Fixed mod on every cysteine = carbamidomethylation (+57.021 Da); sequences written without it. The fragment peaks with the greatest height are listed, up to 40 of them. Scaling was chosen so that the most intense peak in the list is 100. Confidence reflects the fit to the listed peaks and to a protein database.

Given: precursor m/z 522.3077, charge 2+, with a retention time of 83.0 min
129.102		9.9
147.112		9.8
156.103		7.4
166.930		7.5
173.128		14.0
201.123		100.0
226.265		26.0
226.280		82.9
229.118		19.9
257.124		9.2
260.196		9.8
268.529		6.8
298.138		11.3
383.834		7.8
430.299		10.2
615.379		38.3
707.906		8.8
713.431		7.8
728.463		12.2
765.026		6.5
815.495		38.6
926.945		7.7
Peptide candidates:
  DLSIANAVLK: 99%
Monoisotopic mass: 1042.6023 Da; Matched intensity: 60%; From protein: FAS1 domain-containing protein (CHLRE_06g278170v5, A0A2K3DP33); Protein positions: 65-74; Observed mass: 1042.601 Da
Assigned peaks:
- 129.102: y1-H2O
- 147.112: y1
- 201.123: a2
- 229.118: b2
- 257.124: int ANA
- 260.196: y2
- 298.138: b3-H2O
- 430.299: y4
- 615.379: y6
- 728.463: y7
- 815.495: y8

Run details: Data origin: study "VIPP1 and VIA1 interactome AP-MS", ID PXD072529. Species in the dataset: Synechocystis sp. PCC 6803 and Chlamydomonas reinhardtii. The sample: extract: co-immunoprecipitation eluate, in-gel trypsin digest. Enzymatic digestion was performed using trypsin. The fragments were produced by HCD.